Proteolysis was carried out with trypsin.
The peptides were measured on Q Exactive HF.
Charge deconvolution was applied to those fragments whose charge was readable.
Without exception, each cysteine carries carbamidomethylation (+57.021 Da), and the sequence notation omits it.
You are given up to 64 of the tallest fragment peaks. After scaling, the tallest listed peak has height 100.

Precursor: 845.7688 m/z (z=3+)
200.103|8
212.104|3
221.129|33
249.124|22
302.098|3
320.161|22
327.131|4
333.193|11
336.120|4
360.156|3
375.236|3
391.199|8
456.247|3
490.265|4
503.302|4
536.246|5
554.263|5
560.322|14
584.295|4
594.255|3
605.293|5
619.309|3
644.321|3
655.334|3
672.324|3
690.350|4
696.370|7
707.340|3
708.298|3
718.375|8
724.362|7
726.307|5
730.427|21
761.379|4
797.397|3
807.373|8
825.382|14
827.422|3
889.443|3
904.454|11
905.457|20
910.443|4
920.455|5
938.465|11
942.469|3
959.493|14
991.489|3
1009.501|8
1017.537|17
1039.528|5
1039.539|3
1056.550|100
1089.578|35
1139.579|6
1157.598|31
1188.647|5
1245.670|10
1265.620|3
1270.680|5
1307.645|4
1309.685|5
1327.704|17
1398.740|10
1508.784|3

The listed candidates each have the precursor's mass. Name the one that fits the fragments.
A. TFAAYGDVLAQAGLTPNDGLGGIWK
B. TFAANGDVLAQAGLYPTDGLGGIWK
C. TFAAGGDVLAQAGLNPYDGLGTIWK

Choice A, TFAAYGDVLAQAGLTPNDGLGGIWK.

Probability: 0.99
Labelled peaks:
y2: 333.193
y4: 503.302
y5: 560.322
y7: 730.427
y9: 959.493
y10: 1056.550
y11: 1157.598
y12: 1270.680
y13: 1327.704
y14: 1398.740
b2: 249.124
b3: 320.161
b4: 391.199
b5: 554.263
b7: 726.307
b8: 825.382
b9: 938.465
b10: 1009.501
b13: 1265.620
y9-17: 942.469
y10-17: 1039.528
y11-18: 1139.579
y13-18: 1309.685
y15-18: 1508.784
b5-18: 536.246
b7-18: 708.298
b8-18: 807.373
b9-18: 920.455
b10-18: 991.489
a2: 221.129
internal-AQ: 200.103
internal-PN: 212.104
internal-PND: 327.131
internal-YGD: 336.120